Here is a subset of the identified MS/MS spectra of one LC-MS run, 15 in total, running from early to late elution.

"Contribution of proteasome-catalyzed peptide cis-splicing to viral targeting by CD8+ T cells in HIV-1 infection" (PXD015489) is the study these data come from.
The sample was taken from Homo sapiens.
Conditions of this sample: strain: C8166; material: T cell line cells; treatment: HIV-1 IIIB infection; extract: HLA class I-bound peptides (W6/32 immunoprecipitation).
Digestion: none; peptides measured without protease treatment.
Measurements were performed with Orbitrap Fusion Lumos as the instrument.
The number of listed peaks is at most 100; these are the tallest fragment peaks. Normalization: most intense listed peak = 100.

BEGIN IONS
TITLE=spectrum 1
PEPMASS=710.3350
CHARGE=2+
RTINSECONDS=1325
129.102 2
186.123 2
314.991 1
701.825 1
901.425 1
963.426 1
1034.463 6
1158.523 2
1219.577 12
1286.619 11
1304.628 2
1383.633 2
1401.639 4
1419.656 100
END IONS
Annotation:
963.426 → y8
1034.463 → y9 +A
1219.577 → y11 +GK
1158.523 → b11
1286.619 → b12 +K
701.825 → prec-17^2
1419.656 → prec
Likeliest peptide: AEGKAEEKEGEKD (confidence 0.90)
Mods: none
Mass error: +2.1 ppm
Protein match: Brain acid soluble protein 1 (BASP1, P80723)

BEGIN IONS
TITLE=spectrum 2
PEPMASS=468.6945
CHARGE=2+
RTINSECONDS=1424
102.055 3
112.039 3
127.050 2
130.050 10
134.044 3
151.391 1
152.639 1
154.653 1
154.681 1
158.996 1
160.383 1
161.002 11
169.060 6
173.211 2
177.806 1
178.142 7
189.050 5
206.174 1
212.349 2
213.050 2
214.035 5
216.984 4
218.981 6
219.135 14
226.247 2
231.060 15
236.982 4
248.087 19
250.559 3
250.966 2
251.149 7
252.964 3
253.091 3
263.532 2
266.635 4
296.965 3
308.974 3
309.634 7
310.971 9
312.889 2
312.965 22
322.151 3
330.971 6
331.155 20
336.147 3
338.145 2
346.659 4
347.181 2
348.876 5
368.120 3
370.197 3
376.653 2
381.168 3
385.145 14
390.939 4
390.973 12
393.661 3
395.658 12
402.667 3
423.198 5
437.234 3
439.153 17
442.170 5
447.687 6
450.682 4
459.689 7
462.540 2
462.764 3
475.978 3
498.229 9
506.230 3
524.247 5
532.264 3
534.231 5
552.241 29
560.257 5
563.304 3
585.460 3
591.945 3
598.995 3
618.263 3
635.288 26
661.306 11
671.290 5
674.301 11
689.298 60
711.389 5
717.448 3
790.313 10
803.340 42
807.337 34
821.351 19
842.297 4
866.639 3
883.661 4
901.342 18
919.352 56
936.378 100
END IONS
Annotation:
134.044 → y1 +D
248.087 → y2 +N
385.145 → y3 +H
498.229 → y4 +L
635.288 → y5 +H
807.337 → y7 +GD
130.050 → b1 +[Acetyl]-S
439.153 → b4 +GDH
552.241 → b5 +L
689.298 → b6 +H
803.340 → b7 +N
231.060 → y2-17
368.120 → y3-17
618.263 → y5-17
309.634 → y5-17^2
790.313 → y7-17
395.658 → y7-17^2
169.060 → b2-18
534.231 → b5-18
671.290 → b6-18
336.147 → b6-18^2
393.661 → b7-17^2
102.055 → a1
524.247 → a5
661.306 → a6
459.689 → prec-18^2
936.378 → prec
251.149 → internal-HL
253.091 → internal-DH
423.198 → internal-GDHL
Likeliest peptide: [Acetyl]-SGDHLHND (confidence 0.99)
Mods: acetylation on the N-terminus
Mass error: +1.2 ppm
Protein match: DNA topoisomerase 1 (TOP1, P11387)

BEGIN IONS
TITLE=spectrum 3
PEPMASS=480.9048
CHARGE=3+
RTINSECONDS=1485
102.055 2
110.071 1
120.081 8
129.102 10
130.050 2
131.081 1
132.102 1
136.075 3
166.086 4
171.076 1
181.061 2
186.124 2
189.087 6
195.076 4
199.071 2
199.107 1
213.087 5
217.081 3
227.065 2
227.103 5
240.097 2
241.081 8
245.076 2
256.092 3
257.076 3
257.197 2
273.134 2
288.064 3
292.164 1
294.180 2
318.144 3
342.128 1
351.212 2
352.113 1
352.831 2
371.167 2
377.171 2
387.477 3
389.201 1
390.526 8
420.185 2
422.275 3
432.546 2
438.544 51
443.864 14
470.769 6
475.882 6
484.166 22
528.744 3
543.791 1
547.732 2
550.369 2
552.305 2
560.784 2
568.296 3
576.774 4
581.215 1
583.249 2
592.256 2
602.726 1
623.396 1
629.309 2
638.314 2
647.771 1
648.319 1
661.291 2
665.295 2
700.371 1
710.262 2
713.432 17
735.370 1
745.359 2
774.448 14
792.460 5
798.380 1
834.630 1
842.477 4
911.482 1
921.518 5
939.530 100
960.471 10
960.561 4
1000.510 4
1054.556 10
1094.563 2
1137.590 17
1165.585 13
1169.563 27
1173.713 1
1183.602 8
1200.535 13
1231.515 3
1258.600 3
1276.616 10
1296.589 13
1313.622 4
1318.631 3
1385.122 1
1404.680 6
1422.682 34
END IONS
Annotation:
166.086 → y1 +F
294.180 → y2 +K
422.275 → y3 +K
550.369 → y4 +K
713.432 → y5 +Y
842.477 → y6 +E
939.530 → y7 +P
1054.556 → y8 +D
1183.602 → y9 +E
638.314 → b10^2
921.518 → y7-18
1165.585 → y9-18
240.097 → b2-18
241.081 → b2-17
484.166 → b4-18
581.215 → b5-18
710.262 → b6-18
1258.600 → b10-17
629.309 → b10-18^2
342.128 → internal-EDP
774.448 → internal-PEYKKK
102.055 → Imm-E
120.081 → Imm-F
136.075 → Imm-Y
Likeliest peptide: QEEDPEYKKKF (confidence 0.99)
Mods: none
Mass error: -0.5 ppm
Protein match: Protein FAM161A (FAM161A, Q3B820)

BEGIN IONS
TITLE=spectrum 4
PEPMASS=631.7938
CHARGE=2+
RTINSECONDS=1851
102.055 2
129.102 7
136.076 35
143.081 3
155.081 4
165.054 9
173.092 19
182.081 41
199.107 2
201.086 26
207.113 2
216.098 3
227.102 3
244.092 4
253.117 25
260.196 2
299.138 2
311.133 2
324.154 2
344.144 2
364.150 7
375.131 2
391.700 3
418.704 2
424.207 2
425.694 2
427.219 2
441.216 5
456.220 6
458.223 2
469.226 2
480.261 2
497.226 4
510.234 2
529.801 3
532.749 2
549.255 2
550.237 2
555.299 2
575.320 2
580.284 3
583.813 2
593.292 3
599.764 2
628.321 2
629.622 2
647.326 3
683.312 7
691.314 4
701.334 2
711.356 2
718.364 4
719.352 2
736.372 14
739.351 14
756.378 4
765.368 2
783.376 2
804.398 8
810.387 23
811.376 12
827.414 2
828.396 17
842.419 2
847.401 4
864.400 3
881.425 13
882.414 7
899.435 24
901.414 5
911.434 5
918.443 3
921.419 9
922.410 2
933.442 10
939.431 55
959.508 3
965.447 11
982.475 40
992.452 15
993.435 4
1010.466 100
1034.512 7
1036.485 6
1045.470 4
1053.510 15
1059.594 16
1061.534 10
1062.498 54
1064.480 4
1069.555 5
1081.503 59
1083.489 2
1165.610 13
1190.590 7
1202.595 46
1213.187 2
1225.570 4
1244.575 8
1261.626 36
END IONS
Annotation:
182.081 → y1 +Y
253.117 → y2 +A
324.154 → y3 +A
736.372 → y6 +RQQ
899.435 → y7 +Y
1062.498 → y8 +Y
201.086 → b2 +AE
364.150 → b3 +Y
683.312 → b5 +YR
811.376 → b6 +Q
939.431 → b7 +Q
1010.466 → b8 +A
1081.503 → b9 +A
719.352 → y6-17
882.414 → y7-17
1045.470 → y8-17
921.419 → b7-18
922.410 → b7-17
992.452 → b8-18
993.435 → b8-17
497.226 → b8-17^2
1064.480 → b9-17
173.092 → a2
783.376 → a6
911.434 → a7
982.475 → a8
1053.510 → a9
143.081 → internal-AA
102.055 → Imm-E
136.076 → Imm-Y
Likeliest peptide: AEYYRQQAAY (confidence 0.99)
Mods: none
Mass error: +0.2 ppm
Looks chimeric with: AEKELTDRNW (2+), giving b4 458.223, y5 691.314, y6 804.398, y7 933.442, y8 1061.534

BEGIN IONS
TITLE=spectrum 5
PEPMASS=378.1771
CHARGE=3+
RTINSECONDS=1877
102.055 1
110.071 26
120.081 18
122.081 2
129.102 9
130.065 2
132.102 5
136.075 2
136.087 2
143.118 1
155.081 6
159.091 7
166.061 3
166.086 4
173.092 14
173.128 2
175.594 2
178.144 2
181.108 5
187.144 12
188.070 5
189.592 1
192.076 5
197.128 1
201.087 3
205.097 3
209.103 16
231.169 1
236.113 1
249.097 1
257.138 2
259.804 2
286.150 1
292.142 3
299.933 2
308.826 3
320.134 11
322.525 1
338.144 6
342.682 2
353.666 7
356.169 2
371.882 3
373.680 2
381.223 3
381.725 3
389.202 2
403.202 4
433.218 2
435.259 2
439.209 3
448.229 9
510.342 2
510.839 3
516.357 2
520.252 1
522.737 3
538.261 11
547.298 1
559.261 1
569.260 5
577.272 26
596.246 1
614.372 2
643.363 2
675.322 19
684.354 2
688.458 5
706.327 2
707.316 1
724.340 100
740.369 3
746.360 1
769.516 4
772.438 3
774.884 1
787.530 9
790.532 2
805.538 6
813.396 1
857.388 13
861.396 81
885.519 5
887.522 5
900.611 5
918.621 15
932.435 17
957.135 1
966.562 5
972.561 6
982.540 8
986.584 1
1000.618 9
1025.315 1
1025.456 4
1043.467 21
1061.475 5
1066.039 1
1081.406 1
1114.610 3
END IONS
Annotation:
205.097 → y1 +W
448.229 → y3 +RS
577.272 → y4 +E
724.340 → y5 +F
861.396 → y6 +H
932.435 → y7 +A
1061.475 → y8 +E
201.087 → b2 +AE
559.261 → y4-18
706.327 → y5-18
707.316 → y5-17
353.666 → y5-18^2
1043.467 → y8-18
173.092 → a2
181.108 → internal-AH-28
209.103 → internal-AH
286.150 → internal-ER
320.134 → internal-EAH-18
338.144 → internal-EAH
356.169 → internal-AHF
433.218 → internal-FER
520.252 → internal-FERS
102.055 → Imm-E
110.071 → Imm-H
120.081 → Imm-F
159.091 → Imm-W
Likeliest peptide: AEAHFERSW (confidence 0.99)
Mods: none
Mass error: -0.3 ppm
Protein match: Protein LEG1 homolog (LEG1, Q6P5S2)

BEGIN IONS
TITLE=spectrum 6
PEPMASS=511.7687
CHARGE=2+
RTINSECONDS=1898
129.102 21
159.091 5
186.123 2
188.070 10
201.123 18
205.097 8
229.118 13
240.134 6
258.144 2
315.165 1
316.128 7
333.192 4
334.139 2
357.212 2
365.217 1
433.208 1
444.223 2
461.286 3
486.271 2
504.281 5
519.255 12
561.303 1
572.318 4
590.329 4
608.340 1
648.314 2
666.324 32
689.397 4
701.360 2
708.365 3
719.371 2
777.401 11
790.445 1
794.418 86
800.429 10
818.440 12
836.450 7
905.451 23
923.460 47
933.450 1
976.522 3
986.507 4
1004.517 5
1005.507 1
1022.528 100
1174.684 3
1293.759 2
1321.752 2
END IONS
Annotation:
205.097 → y1 +W
334.139 → y2 +E
519.255 → y4 +GK
666.324 → y5 +F
794.418 → y6 +K
923.460 → y7 +E
229.118 → b2 +VE
357.212 → b3 +K
504.281 → b4 +F
561.303 → b5 +G
689.397 → b6 +K
818.440 → b7 +E
316.128 → y2-18
444.223 → y3-18
648.314 → y5-18
905.451 → y7-18
486.271 → b4-18
800.429 → b7-18
201.123 → a2
790.445 → a7
1022.528 → prec
186.123 → internal-GK
240.134 → internal-EK-18
258.144 → internal-EK
315.165 → internal-GKE
333.192 → internal-KFG
461.286 → internal-KFGK
159.091 → Imm-W
Likeliest peptide: VEKFGKEW (confidence 0.99)
Mods: none
Mass error: -0.4 ppm
Protein match: Serine/threonine-protein phosphatase 2A 65 kDa regulatory subunit A alpha isoform (PPP2R1A, P30153)

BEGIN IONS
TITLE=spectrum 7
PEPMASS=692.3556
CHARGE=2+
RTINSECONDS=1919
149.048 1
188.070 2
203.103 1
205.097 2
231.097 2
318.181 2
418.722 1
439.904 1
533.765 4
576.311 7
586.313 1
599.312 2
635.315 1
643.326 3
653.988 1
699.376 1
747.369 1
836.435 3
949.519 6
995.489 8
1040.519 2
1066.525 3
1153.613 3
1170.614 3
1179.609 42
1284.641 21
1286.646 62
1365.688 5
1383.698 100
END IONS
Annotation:
205.097 → y1 +W
318.181 → y2 +L
747.369 → y6
1040.519 → y8 +HR
1153.613 → y9 +I
231.097 → b2 +TE
995.489 → b8
1066.525 → b9 +A
533.765 → b9^2
1179.609 → b10 +L
203.103 → a2
1383.698 → prec
Likeliest peptide: TEIHRKDDALW (confidence 0.99)
Mods: none
Mass error: +1.7 ppm
Protein match: Zinc finger protein ZFPM1 (ZFPM1, Q8IX07)

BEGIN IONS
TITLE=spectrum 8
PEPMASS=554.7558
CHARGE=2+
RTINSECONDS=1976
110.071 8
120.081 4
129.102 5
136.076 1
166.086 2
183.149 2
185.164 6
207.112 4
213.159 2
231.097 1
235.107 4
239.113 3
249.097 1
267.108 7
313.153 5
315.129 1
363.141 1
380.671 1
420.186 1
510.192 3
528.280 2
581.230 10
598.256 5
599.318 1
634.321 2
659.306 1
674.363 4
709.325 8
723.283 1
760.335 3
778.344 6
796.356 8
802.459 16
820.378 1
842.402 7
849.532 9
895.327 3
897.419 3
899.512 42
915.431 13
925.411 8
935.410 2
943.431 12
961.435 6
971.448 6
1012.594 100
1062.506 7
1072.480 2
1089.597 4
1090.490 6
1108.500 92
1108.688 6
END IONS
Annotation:
166.086 → y1 +F
313.153 → y2 +F
528.280 → y4 +KS
599.318 → y5 +A
842.402 → y7 +NE
971.448 → y8 +E
267.108 → b2 +HE
510.192 → b4 +NE
581.230 → b5 +A
709.325 → b6 +K
796.356 → b7 +S
943.431 → b8 +F
249.097 → b2-18
363.141 → b3-18
778.344 → b7-18
925.411 → b8-18
239.113 → a2
915.431 → a8
1108.500 → prec
315.129 → internal-NEA
110.071 → Imm-H
120.081 → Imm-F
Likeliest peptide: HENEAKSFF (confidence 0.99)
Mods: none
Mass error: -1.3 ppm
Protein match: Transcription initiation factor TFIID subunit 5 (TAF5, Q15542)

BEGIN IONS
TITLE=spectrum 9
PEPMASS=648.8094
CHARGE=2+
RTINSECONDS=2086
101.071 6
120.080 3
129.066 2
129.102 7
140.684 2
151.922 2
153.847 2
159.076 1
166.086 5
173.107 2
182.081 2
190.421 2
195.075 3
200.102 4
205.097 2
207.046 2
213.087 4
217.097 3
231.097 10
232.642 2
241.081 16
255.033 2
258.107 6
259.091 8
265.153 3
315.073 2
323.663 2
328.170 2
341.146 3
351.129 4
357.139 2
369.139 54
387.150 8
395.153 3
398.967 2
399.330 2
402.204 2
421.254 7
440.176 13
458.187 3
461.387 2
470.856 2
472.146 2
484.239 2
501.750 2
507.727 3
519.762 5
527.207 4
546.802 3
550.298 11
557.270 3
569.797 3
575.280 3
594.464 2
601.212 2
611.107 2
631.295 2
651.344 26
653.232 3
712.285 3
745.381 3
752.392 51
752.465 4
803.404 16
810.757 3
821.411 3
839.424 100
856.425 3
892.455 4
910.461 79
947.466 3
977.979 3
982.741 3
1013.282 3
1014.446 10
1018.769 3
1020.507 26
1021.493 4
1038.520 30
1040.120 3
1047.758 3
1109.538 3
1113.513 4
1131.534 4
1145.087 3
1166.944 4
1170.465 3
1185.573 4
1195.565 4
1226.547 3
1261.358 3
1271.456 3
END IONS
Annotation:
166.086 → y1 +F
265.153 → y2 +V
421.254 → y3 +R
550.298 → y4 +E
651.344 → y5 +T
752.392 → y6 +T
839.424 → y7 +S
910.461 → y8 +A
1038.520 → y9 +Q
519.762 → y9^2
259.091 → b2 +EE
387.150 → b3 +Q
458.187 → b4 +A
1131.534 → b10
821.411 → y7-18
892.455 → y8-18
1020.507 → y9-18
1021.493 → y9-17
575.280 → y10-18^2
241.081 → b2-18
369.139 → b3-18
440.176 → b4-18
527.207 → b5-18
1014.446 → b9-18
507.727 → b9-18^2
1113.513 → b10-18
231.097 → a2
159.076 → internal-AS
200.102 → internal-QA
258.107 → internal-EQ
101.071 → Imm-Q
120.080 → Imm-F
Likeliest peptide: EEQASTTERVF (confidence 0.99)
Mods: none
Mass error: +3.8 ppm
Protein match: Cullin-4B (CUL4B, Q13620)

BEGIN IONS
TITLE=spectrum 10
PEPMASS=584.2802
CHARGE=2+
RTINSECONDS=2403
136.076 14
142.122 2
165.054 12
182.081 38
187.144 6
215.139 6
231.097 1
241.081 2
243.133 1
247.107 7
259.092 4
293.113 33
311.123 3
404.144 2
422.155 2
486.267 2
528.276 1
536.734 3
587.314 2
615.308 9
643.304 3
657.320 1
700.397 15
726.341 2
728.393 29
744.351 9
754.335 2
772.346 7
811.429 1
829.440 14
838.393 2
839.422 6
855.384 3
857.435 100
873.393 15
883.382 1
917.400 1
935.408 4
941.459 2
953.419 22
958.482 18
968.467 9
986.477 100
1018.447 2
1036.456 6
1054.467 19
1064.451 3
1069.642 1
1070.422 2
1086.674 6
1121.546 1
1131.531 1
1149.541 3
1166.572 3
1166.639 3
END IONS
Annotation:
182.081 → y1 +Y
311.123 → y2 +E
838.393 → y6
953.419 → y7 +D
1054.467 → y8 +T
215.139 → b2 +LT
486.267 → b4 +DR
615.308 → b5 +E
728.393 → b6 +L
857.435 → b7 +E
986.477 → b8 +E
293.113 → y2-18
422.155 → y3-18
935.408 → y7-18
1036.456 → y8-18
839.422 → b7-18
968.467 → b8-18
187.144 → a2
587.314 → a5
700.397 → a6
829.440 → a7
958.482 → a8
231.097 → internal-EE-28
241.081 → internal-EE-18
243.133 → internal-EL
259.092 → internal-EE
528.276 → internal-RELE
136.076 → Imm-Y
Likeliest peptide: LTDRELEEY (confidence 0.99)
Mods: none
Mass error: +0.3 ppm
Protein match: Alpha-adducin (ADD1, P35611)

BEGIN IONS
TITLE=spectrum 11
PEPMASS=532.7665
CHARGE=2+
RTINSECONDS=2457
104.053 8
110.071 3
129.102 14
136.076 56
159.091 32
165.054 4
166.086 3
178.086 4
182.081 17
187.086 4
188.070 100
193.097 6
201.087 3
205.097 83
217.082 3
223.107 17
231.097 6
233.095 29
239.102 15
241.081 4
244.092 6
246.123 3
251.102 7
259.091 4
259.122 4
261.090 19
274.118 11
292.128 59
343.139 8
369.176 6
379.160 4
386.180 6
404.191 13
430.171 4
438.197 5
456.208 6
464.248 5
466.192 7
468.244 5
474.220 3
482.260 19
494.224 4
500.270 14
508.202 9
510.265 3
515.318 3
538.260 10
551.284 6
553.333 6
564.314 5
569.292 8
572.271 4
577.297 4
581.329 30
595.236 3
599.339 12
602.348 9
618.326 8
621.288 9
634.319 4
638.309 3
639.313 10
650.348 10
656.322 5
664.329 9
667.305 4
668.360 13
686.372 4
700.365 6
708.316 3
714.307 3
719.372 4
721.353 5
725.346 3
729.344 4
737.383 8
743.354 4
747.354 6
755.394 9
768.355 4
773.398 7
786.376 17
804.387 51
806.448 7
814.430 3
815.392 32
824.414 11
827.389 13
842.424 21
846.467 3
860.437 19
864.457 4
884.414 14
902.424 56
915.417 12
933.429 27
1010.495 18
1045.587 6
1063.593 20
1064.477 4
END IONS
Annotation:
205.097 → y1 +W
292.128 → y2 +S
379.160 → y3 +S
466.192 → y4 +S
468.244 → y8^2
259.091 → b2 +EE
500.270 → b4 +KI
599.339 → b5 +V
686.372 → b6 +S
773.398 → b7 +S
860.437 → b8 +S
187.086 → y1-18
274.118 → y2-18
241.081 → b2-18
369.176 → b3-18
482.260 → b4-18
581.329 → b5-18
668.360 → b6-18
755.394 → b7-18
842.424 → b8-18
231.097 → a2
159.091 → Imm-W
Likeliest peptide: EEKIVSSSW (confidence 0.99)
Mods: none
Mass error: -0.1 ppm
Protein match: DDB1- and CUL4-associated factor 11 (DCAF11, Q8TEB1)
Looks chimeric with: YSDKYGLGY (2+), giving y1 182.081, y2 239.102, b2 251.102, b4 494.224, y5 572.271, y6 700.365, b6 714.307, y7 815.392, b7 827.389, b8 884.414, y8 902.424

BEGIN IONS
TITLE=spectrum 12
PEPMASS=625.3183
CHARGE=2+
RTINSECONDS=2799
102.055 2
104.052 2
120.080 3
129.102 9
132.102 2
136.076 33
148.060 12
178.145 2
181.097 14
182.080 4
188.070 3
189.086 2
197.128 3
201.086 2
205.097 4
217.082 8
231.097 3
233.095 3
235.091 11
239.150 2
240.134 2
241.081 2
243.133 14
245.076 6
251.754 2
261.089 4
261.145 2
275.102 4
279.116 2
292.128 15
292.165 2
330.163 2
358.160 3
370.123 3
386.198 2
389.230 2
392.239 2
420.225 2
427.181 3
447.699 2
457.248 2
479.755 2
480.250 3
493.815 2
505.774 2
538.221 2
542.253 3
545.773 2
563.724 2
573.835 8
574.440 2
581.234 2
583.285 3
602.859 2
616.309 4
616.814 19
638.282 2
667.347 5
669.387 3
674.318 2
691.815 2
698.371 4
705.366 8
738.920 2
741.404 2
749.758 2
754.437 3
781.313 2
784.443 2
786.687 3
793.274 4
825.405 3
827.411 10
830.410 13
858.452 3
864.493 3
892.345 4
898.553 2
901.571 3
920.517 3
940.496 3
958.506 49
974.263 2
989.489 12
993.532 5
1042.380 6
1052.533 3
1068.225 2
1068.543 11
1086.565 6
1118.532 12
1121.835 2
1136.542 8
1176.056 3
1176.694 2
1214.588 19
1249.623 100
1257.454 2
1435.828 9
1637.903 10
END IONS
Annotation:
132.102 → y1 +L
261.145 → y2 +E
667.347 → y5 +KFM
830.410 → y6 +Y
958.506 → y7 +K
479.755 → y7^2
1086.565 → y8 +Q
292.128 → b2 +YQ
420.225 → b3 +K
583.285 → b4 +Y
858.452 → b6 +KF
989.489 → b7 +M
1118.532 → b8 +E
243.133 → y2-18
940.496 → y7-18
1068.543 → y8-18
275.102 → b2-17
616.309 → prec-18^2
1249.623 → prec
102.055 → Imm-E
104.052 → Imm-M
120.080 → Imm-F
136.076 → Imm-Y
Likeliest peptide: YQKYKFMEL (confidence 0.99)
Mods: none
Mass error: +0.6 ppm
Protein match: Prefoldin subunit 3 (VBP1, P61758)

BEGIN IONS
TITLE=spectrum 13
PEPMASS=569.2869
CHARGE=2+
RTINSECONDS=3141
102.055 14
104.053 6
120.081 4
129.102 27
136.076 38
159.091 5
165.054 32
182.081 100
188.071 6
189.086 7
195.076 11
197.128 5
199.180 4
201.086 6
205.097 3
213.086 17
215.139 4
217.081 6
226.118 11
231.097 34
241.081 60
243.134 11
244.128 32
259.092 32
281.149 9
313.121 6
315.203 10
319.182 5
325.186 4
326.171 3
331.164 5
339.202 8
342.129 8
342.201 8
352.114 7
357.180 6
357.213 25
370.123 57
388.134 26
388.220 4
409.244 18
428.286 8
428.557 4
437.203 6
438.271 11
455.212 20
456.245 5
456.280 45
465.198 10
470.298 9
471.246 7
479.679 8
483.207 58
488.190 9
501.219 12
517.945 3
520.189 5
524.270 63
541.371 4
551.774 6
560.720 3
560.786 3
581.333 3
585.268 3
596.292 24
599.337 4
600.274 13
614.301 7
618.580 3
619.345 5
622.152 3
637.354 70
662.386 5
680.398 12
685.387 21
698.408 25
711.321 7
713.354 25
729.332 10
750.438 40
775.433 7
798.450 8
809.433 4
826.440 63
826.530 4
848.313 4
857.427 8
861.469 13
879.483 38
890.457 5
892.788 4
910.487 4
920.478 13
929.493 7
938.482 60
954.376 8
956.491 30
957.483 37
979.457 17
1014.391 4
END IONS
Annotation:
182.081 → y1 +Y
281.149 → y2 +V
409.244 → y3 +K
524.270 → y4 +D
637.354 → y5 +L
319.182 → y5^2
750.438 → y6 +L
879.483 → y7 +E
259.092 → b2 +EE
388.134 → b3 +E
501.219 → b4 +L
614.301 → b5 +L
729.332 → b6 +D
857.427 → b7 +K
956.491 → b8 +V
619.345 → y5-18
861.469 → y7-18
241.081 → b2-18
370.123 → b3-18
483.207 → b4-18
596.292 → b5-18
711.321 → b6-18
938.482 → b8-18
102.055 → a1
231.097 → a2
215.139 → internal-EL-28
243.134 → internal-EL
244.128 → internal-DK
342.201 → internal-LLD
357.213 → internal-LDK
456.280 → internal-LDKV
470.298 → internal-LLDK
471.246 → internal-ELLD
136.076 → Imm-Y
Likeliest peptide: EEELLDKVY (confidence 0.99)
Mods: none
Mass error: -0.8 ppm
Protein match: Vacuolar fusion protein CCZ1 homolog (CCZ1, P86791)

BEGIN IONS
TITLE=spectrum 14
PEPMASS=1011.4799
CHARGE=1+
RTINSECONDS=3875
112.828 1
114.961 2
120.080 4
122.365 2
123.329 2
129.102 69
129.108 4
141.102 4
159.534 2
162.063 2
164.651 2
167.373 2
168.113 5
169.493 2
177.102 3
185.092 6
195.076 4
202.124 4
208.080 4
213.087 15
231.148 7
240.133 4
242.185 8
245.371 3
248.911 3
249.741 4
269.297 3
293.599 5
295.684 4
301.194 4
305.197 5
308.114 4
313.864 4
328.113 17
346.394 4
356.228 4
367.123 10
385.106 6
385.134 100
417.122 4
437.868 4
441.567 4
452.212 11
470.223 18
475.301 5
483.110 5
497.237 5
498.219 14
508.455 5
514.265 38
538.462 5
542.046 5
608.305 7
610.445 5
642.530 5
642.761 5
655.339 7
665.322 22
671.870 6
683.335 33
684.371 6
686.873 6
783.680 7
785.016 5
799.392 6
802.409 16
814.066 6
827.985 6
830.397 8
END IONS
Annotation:
514.265 → y4
684.371 → y6 +GL
799.392 → y7 +D
213.087 → b2 +[Gln->pyro-Glu]-QT
328.113 → b3 +D
385.134 → b4 +G
498.219 → b5 +L
683.335 → b7 +KG
830.397 → b8 +F
497.237 → y4-17
367.123 → b4-18
608.305 → b6-18
665.322 → b7-18
185.092 → a2
470.223 → a5
655.339 → a7
802.409 → a8
242.185 → internal-LK
356.228 → internal-GLKG
120.080 → Imm-F
Likeliest peptide: [Gln->pyro-Glu]-QTDGLKGFY (confidence 0.99)
Mods: cyclisation to pyroglutamate on the N-terminus
Mass error: +1.7 ppm
Protein match: Solute carrier family 25 member 36 (SLC25A36, Q96CQ1)

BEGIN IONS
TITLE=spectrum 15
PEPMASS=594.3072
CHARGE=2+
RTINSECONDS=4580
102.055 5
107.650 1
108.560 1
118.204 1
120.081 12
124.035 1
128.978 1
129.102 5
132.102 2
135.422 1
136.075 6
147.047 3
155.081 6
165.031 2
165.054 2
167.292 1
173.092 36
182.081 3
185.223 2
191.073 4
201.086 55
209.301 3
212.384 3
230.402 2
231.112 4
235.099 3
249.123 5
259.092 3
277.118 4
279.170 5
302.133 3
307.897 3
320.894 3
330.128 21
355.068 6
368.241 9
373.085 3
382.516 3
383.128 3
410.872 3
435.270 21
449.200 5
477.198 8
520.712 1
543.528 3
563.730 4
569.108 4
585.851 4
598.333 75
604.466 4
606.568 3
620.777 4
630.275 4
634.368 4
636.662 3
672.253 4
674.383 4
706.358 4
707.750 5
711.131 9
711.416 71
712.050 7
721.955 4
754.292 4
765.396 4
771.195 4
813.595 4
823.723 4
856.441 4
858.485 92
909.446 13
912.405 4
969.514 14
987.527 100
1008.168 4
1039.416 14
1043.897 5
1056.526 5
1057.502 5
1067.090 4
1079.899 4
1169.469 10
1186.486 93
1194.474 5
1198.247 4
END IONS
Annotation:
132.102 → y1 +L
279.170 → y2 +F
435.270 → y3 +R
598.333 → y4 +Y
711.416 → y5 +L
858.485 → y6 +F
987.527 → y7 +E
201.086 → b2 +AE
330.128 → b3 +E
477.198 → b4 +F
909.446 → b7 +LYR
969.514 → y7-18
173.092 → a2
302.133 → a3
449.200 → a4
249.123 → internal-EF-28
259.092 → internal-EE
277.118 → internal-EF
102.055 → Imm-E
120.081 → Imm-F
136.075 → Imm-Y
Likeliest peptide: AEEFLYRFL (confidence 0.99)
Mods: none
Mass error: -2.0 ppm
Protein match: Proteasome activator complex subunit 2 (PSME2, Q9UL46)